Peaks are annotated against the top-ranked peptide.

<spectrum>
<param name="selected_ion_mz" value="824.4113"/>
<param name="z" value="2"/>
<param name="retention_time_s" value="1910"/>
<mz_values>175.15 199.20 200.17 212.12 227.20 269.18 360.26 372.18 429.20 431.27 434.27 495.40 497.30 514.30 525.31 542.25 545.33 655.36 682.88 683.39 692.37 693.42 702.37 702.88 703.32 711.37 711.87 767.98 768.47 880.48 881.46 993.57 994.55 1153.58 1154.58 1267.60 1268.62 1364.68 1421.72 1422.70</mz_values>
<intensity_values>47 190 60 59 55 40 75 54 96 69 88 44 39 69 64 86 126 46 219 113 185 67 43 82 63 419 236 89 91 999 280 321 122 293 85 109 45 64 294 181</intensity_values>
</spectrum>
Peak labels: {"y1": 175.15, "y3": 360.26, "y4": 431.27, "y5": 545.33, "y6": 692.37, "y8": 880.48, "y9": 993.57, "y9++": 497.30, "y10": 1153.58, "y11": 1267.60, "y12": 1364.68, "y12++": 682.88, "y13": 1421.72, "y13++": 711.37, "y14++": 767.98, "b2": 227.20, "b5": 495.40, "b6": 655.36, "b7": 768.47, "a2": 199.20, "y6 iso1": 693.42, "y8 iso1": 881.46, "y9 iso1": 994.55, "y10 iso1": 1154.58, "y11 iso1": 1268.62, "y13 iso1": 1422.70}
Sequence: IIGPNC[Carbamidomethyl]IGMFNAANR (confident)
Modified residues: carbamidomethylation on C6
Mass error: +3.6 ppm
Order taken from the database: G8-M9, A13-N14

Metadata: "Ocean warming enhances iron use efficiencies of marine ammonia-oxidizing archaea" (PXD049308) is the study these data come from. Species sampled: Nitrosopumilus maritimus SCM1. Conditions of this sample: strain: SCM1; material: whole cells; medium: trace metal clean medium with 1 mM ammonia. Proteins were subjected to digestion with trypsin. Source instrument: Orbitrap Fusion. Fragments were measured at unit resolution, so match them within 0.5 m/z.